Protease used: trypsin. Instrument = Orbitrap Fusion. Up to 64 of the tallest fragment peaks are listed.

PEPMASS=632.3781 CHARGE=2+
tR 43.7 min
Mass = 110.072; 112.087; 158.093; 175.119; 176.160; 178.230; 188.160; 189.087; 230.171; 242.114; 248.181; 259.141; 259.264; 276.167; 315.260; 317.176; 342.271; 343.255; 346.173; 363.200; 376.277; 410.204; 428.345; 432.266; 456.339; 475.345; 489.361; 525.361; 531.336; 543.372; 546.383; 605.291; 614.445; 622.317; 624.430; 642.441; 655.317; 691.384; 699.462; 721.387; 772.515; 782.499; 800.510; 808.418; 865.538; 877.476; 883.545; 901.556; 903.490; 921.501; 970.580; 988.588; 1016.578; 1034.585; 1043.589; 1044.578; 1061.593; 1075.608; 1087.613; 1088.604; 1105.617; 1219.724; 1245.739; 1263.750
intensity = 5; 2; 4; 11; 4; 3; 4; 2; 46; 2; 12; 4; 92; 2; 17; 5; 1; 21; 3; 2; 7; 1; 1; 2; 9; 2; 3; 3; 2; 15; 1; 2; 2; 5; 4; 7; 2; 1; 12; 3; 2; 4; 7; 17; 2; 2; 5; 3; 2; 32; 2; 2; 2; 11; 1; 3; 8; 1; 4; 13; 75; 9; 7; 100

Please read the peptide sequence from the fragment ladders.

The 2+ precursor at m/z 632.3781 corresponds to a neutral mass of 1262.742 Da.

y ladder as read from the C-terminus, with water plus a proton (19.018) as the base:
y1 175.119: +156.101 = R
y2 276.167: +101.048 = T
y3 363.200: +87.033 = S
y 622.317: +259.117 = a gap consistent with C(+57.02) + V, or M + Q
y 721.387: +99.070 = V
y 808.418: +87.031 = S
y 921.501: +113.083 = L/I
Difference between MH+ and the last y ion: 342.25 = L/I with the terminal +229.16

b fragments, read from the N-terminus, starting with one proton (1.007):
b1 343.255: +342.248 = L/I with the terminal +229.16
b2 456.339: +113.084 = L/I
b3 543.372: +87.033 = S
b4 642.441: +99.069 = V
b5 699.462: +57.021 = G
b6 800.510: +101.048 = T
b7 901.556: +101.046 = T
b8 988.588: +87.032 = S
Between the last b ion and the whole peptide (MH+ - H2O): 257.15 = a gap consistent with R + T

The matched peptide is [TMT6plex]-IISVGTTSTR, calculated mass 1262.740 Da. The mass differences alone cannot distinguish L from I.

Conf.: confident
Peak annotations:
112.087 → immonium R-NH3
158.093 → y1-NH3
175.119 → y1
230.171 → whole tag
259.141 → y2-NH3
276.167 → y2
315.260 → a1
343.255 → b1
346.173 → y3-NH3
363.200 → y3
428.345 → a2
456.339 → b2
525.361 → b3-H2O
543.372 → b3
605.291 → y6-NH3
614.445 → a4
622.317 → y6
624.430 → b4-H2O
642.441 → b4
699.462 → b5
721.387 → y7
772.515 → a6
782.499 → b6-H2O
800.510 → b6
808.418 → y8
883.545 → b7-H2O
901.556 → b7
903.490 → y9-H2O
921.501 → y9
970.580 → b8-H2O
988.588 → b8
1263.750 → prec